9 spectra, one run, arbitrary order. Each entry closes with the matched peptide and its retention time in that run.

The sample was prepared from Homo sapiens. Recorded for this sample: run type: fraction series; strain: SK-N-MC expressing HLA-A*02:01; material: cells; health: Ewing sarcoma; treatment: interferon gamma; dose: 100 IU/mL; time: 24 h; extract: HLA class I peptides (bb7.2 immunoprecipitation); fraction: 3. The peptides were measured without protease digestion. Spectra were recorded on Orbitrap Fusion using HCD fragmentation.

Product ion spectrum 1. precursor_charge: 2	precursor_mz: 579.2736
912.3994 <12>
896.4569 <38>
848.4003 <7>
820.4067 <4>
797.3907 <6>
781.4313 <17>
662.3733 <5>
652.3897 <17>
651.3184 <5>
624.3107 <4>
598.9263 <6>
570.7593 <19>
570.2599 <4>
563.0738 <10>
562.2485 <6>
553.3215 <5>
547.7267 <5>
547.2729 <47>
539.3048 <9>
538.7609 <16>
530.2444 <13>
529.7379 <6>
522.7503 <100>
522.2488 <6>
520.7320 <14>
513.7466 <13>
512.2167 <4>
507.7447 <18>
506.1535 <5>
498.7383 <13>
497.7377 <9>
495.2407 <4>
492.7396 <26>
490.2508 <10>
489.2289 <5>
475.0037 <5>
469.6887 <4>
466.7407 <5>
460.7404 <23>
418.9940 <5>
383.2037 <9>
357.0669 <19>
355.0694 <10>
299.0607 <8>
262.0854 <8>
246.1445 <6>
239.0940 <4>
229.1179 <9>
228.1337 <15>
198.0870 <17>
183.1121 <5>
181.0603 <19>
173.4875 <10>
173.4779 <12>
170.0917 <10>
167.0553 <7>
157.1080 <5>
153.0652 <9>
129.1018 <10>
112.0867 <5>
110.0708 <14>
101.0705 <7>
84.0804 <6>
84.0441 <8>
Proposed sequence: NM(+15.99)DELRHQV
How sure: 99%
Interpreted peaks: 84.0441: imm E-H2O; 101.0705: imm Q; 110.0708: imm H; 112.0867: imm R-NH3; 198.0870: b_2-CH4SO; 228.1337: y_2-H2O; 229.1179: y_2-NH3; 246.1445: y_2; 262.0854: b_2; 383.2037: y_3; 490.2508: y_8-CH4SO 2+; 506.1535: b_4; 512.2167: b_8-NH3 2+; 520.7320: b_8 2+; 522.2488: y_8 2+; 539.3048: y_4; 547.2729: prec-CH4SO 2+; 570.7593: prec-NH3 2+; 652.3897: y_5; 781.4313: y_6; 848.4003: b_7-CH4SO; 896.4569: y_7; 912.3994: b_7
RT: 24.7 min

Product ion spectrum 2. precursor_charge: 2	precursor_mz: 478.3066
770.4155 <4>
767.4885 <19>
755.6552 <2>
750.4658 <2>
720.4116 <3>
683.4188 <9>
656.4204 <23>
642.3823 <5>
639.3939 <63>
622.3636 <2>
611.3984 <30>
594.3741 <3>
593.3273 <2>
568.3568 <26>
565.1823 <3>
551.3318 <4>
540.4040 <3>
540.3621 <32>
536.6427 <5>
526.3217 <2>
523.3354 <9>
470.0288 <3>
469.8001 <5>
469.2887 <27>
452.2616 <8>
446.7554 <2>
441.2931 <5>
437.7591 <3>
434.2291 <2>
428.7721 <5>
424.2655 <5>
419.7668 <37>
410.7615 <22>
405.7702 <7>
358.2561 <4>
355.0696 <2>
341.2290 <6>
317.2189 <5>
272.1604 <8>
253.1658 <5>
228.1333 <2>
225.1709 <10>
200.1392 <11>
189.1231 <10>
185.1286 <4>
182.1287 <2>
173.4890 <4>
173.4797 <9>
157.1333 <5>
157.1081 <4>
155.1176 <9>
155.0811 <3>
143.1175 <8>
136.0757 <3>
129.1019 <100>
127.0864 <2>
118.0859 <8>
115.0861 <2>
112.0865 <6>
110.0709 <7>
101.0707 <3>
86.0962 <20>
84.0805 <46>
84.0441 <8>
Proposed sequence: RLAQVAKAV
How sure: 99%
Interpreted peaks: 84.0441: imm Q-NH3; 84.0805: imm K-NH3; 86.0962: imm L/I; 101.0707: imm Q; 112.0865: imm R-NH3; 118.0859: y_1; 189.1231: y_2; 253.1658: b_2-NH3; 317.2189: y_3; 341.2290: b_3; 410.7615: b_8-H2O 2+; 419.7668: b_8 2+; 441.2931: a_4; 452.2616: b_4-NH3; 469.2887: b_4; 540.3621: a_5; 551.3318: b_5-NH3; 568.3568: b_5; 611.3984: a_6; 622.3636: b_6-NH3; 639.3939: b_6; 750.4658: b_7-NH3; 767.4885: b_7
RT: 31.8 min

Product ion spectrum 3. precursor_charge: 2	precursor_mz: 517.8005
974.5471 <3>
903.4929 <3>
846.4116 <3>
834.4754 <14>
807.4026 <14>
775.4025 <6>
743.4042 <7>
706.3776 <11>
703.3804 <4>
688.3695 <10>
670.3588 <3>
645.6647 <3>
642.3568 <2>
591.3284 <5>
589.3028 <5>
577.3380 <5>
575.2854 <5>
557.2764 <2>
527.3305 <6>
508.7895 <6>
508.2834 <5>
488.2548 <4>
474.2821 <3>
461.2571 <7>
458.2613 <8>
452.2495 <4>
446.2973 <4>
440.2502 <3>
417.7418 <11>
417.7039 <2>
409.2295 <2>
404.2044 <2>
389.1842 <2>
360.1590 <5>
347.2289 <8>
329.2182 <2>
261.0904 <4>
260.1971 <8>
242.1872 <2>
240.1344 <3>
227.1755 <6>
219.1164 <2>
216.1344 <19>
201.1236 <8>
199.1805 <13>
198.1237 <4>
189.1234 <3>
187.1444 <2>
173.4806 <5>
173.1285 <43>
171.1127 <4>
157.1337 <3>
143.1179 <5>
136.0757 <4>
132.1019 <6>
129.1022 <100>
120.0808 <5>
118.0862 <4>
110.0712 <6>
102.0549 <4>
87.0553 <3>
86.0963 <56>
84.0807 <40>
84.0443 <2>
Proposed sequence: SLKEMVSKL
How sure: 99%
Interpreted peaks: 84.0443: imm E-H2O; 84.0807: imm K-NH3; 86.0963: imm L/I; 102.0549: imm E; 132.1019: y_1; 173.1285: a_2; 198.1237: int SK-H2O; 201.1236: b_2; 216.1344: int SK; 242.1872: y_2-H2O; 260.1971: y_2; 261.0904: int EM; 329.2182: b_3; 347.2289: y_3; 360.1590: int EMV; 389.1842: int KEM; 409.2295: y_7-NH3 2+; 417.7418: y_7 2+; 440.2502: b_4-H2O; 446.2973: y_4; 452.2495: b_8 2+; 458.2613: b_4; 474.2821: y_8 2+; 488.2548: int KEMV; 508.7895: prec-H2O 2+; 577.3380: y_5; 589.3028: b_5; 670.3588: b_6-H2O; 688.3695: b_6; 706.3776: y_6; 775.4025: b_7; 834.4754: y_7; 903.4929: b_8
RT: 56.6 min

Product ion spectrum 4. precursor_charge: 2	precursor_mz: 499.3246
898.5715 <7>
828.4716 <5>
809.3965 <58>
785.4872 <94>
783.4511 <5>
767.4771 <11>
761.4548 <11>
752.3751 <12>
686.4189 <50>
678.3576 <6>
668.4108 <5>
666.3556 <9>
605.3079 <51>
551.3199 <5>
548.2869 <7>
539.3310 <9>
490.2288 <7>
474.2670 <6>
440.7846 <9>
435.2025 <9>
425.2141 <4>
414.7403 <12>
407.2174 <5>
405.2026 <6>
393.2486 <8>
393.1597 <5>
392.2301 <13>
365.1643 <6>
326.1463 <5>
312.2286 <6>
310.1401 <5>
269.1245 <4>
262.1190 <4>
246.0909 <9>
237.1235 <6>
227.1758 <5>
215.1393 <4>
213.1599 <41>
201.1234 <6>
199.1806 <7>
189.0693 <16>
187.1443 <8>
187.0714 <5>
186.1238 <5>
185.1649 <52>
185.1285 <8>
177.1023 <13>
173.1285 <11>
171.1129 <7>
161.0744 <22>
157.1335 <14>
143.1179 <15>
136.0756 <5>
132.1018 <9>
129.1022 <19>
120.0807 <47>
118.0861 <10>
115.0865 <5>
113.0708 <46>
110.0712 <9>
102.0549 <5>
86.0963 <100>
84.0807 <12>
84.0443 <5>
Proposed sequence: VLVGERIIV
How sure: 99%
Interpreted peaks: 84.0443: imm E-H2O; 86.0963: imm L/I; 102.0549: imm E; 118.0861: y_1; 185.1649: a_2; 213.1599: b_2; 312.2286: b_3; 393.2486: y_7 2+; 440.7846: b_8 2+; 668.4108: y_6-H2O; 686.4189: y_6; 767.4771: b_7; 785.4872: y_7; 898.5715: y_8
RT: 67.1 min

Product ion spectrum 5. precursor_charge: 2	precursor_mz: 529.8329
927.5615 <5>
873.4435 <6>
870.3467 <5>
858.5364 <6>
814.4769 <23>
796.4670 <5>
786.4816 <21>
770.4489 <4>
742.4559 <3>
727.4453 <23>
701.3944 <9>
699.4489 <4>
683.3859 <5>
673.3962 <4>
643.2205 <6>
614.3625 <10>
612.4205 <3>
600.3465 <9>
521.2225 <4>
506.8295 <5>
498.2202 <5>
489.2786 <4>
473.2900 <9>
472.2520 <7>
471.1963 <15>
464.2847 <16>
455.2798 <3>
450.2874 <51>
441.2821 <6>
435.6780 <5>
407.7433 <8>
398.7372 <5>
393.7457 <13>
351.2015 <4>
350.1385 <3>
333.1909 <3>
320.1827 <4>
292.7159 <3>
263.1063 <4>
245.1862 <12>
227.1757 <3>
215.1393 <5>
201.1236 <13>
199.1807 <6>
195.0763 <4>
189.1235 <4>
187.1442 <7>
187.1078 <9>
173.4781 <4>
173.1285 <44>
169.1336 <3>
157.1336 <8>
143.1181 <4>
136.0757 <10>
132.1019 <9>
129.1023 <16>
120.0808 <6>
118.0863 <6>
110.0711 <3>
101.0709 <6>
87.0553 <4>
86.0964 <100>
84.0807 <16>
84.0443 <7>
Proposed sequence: SLDRKTLLL
How sure: 99%
Interpreted peaks: 84.0807: imm K-NH3; 86.0964: imm L/I; 132.1019: y_1; 173.1285: a_2; 187.1442: int TL-CO; 201.1236: b_2; 215.1393: int TL; 227.1757: y_2-H2O; 245.1862: y_2; 351.2015: b_6 2+; 398.7372: b_7-H2O 2+; 407.7433: b_7 2+; 455.2798: b_8-H2O 2+; 464.2847: b_8 2+; 472.2520: b_4; 600.3465: b_5; 673.3962: a_6; 683.3859: b_6-H2O; 701.3944: b_6; 786.4816: a_7; 796.4670: b_7-H2O; 814.4769: b_7; 858.5364: y_7; 927.5615: b_8
RT: 54.3 min

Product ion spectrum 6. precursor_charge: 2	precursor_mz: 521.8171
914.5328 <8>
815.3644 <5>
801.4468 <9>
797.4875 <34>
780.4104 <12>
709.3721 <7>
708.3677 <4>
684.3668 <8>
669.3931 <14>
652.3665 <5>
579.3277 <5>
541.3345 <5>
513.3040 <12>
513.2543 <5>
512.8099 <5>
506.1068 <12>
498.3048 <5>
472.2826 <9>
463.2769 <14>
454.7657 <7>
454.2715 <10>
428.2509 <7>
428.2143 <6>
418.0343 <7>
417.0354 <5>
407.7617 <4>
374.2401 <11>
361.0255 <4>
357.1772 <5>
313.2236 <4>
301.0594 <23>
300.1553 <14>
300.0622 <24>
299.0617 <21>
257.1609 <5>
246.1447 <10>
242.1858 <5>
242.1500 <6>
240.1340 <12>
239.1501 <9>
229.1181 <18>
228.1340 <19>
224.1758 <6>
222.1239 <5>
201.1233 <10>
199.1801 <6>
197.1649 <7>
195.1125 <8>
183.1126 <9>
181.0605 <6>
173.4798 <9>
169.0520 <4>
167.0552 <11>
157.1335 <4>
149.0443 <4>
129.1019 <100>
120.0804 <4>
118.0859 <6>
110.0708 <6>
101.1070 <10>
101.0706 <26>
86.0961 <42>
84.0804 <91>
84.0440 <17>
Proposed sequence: KLADLQKQV
How sure: 99%
Interpreted peaks: 84.0440: imm Q-NH3; 84.0804: imm K-NH3; 86.0961: imm L/I; 101.0706: imm Q; 101.1070: a_1; 118.0859: y_1; 224.1758: b_2-H2O; 228.1340: y_2-H2O; 229.1181: y_2-NH3; 242.1858: b_2; 246.1447: y_2; 300.1553: int LAD; 313.2236: b_3; 357.1772: int DLQ; 374.2401: y_3; 428.2143: int ADLQ; 428.2509: b_4; 454.2715: b_8-H2O 2+; 454.7657: b_8-NH3 2+; 463.2769: b_8 2+; 498.3048: int LQKQ; 512.8099: prec-H2O 2+; 513.3040: prec-NH3 2+; 541.3345: b_5; 652.3665: b_6-NH3; 669.3931: b_6; 797.4875: b_7; 801.4468: y_7; 914.5328: y_8
RT: 35.5 min

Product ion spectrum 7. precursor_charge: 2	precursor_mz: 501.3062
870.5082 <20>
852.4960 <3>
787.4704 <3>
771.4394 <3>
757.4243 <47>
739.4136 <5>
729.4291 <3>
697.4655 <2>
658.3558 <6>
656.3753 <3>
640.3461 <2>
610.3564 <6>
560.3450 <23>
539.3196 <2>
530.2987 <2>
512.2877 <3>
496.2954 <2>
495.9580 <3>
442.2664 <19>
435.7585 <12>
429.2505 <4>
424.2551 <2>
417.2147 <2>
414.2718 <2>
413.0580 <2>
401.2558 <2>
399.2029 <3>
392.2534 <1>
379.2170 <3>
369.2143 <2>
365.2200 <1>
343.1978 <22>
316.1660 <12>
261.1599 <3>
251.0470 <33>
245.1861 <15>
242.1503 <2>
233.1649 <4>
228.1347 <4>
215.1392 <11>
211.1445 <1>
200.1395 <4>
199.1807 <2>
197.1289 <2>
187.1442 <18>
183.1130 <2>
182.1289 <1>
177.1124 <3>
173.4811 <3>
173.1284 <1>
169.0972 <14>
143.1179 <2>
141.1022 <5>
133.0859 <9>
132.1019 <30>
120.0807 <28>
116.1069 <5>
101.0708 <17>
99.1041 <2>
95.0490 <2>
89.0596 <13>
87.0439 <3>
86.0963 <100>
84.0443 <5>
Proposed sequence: TLQVPAFLL
How sure: 99%
Interpreted peaks: 84.0443: imm Q-NH3; 86.0963: imm L/I; 101.0708: imm Q; 120.0807: imm F; 132.1019: y_1; 141.1022: int PA-CO; 169.0972: int PA; 187.1442: a_2; 197.1289: b_2-H2O; 200.1395: int QV-CO; 215.1392: b_2; 228.1347: int QV; 233.1649: int FL-CO; 242.1503: int LQ; 245.1861: y_2; 261.1599: int FL; 316.1660: int PAF; 343.1978: b_3; 392.2534: y_3; 414.2718: a_4; 424.2551: b_4-H2O; 429.2505: int PAFL; 442.2664: b_4; 539.3196: b_5; 560.3450: y_5; 610.3564: b_6; 729.4291: a_7; 739.4136: b_7-H2O; 757.4243: b_7; 787.4704: y_7; 852.4960: b_8-H2O; 870.5082: b_8
RT: 110.5 min

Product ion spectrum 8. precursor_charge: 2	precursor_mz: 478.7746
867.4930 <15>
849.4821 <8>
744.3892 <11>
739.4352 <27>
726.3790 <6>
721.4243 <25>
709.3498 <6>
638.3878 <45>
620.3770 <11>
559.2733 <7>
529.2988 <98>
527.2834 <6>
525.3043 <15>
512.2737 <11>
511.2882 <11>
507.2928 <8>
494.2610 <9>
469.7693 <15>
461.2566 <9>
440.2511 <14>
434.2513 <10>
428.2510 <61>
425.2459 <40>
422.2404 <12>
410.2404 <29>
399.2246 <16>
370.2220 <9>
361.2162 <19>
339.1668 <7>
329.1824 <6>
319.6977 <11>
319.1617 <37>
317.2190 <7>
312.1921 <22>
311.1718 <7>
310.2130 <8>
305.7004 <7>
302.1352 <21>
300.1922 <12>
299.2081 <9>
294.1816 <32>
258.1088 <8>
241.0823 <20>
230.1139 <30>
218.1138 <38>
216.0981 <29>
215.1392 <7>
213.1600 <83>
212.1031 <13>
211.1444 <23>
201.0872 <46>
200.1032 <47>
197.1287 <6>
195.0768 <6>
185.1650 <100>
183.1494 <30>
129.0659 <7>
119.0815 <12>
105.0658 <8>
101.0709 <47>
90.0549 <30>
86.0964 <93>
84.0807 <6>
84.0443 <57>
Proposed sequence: VLSQPLTQA
How sure: 99%
Interpreted peaks: 84.0443: imm Q-NH3; 86.0964: imm L/I; 90.0549: y_1; 101.0709: imm Q; 183.1494: int PL-CO; 185.1650: a_2; 197.1287: int LT-H2O; 200.1032: y_2-H2O; 201.0872: y_2-NH3; 211.1444: int PL; 212.1031: int TQ-H2O; 213.1600: b_2; 215.1392: int LT; 216.0981: int SQ; 218.1138: y_2; 230.1139: int TQ; 294.1816: int PLT-H2O; 300.1922: b_3; 302.1352: y_3-NH3; 311.1718: int LSQ-H2O; 312.1921: int PLT; 319.1617: y_3; 329.1824: int LSQ; 410.2404: b_4-H2O; 428.2510: b_4; 440.2511: int QPLT; 469.7693: prec-H2O 2+; 507.2928: b_5-H2O; 511.2882: y_5-H2O; 512.2737: y_5-NH3; 525.3043: b_5; 529.2988: y_5; 620.3770: b_6-H2O; 638.3878: b_6; 721.4243: b_7-H2O; 726.3790: y_7-H2O; 739.4352: b_7; 744.3892: y_7; 849.4821: b_8-H2O; 867.4930: b_8
RT: 52.1 min

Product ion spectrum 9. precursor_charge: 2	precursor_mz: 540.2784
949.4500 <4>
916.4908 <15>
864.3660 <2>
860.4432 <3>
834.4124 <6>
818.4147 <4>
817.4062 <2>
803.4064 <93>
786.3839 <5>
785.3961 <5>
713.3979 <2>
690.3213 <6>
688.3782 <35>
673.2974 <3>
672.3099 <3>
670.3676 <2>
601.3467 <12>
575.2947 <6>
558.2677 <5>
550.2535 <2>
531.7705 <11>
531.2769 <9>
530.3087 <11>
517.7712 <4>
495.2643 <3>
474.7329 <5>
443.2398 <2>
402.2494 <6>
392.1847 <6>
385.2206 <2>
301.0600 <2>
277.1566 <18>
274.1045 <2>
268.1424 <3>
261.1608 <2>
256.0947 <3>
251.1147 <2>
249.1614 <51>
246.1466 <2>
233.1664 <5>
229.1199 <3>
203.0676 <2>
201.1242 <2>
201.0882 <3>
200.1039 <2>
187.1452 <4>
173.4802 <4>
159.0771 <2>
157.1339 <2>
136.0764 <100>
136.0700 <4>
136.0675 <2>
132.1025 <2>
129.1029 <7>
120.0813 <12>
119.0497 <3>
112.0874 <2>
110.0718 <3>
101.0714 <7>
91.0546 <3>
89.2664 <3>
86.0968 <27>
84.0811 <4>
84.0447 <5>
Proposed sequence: YLDSAQRNL
How sure: 99%
Interpreted peaks: 84.0447: imm Q-NH3; 86.0968: imm L/I; 101.0714: imm Q; 112.0874: imm R-NH3; 132.1025: y_1; 136.0764: imm Y; 159.0771: int SA; 200.1039: int AQ; 203.0676: int DS; 229.1199: y_2-NH3; 246.1466: y_2; 249.1614: a_2; 256.0947: int DSA-H2O; 274.1045: int DSA; 277.1566: b_2; 385.2206: y_3-NH3; 392.1847: b_3; 402.2494: y_3; 443.2398: int SAQR; 474.7329: b_8 2+; 530.3087: y_4; 531.2769: prec-H2O 2+; 531.7705: prec-NH3 2+; 550.2535: b_5; 601.3467: y_5; 670.3676: y_6-H2O; 688.3782: y_6; 785.3961: y_7-H2O; 786.3839: y_7-NH3; 803.4064: y_7; 834.4124: b_7; 916.4908: y_8
RT: 39.3 min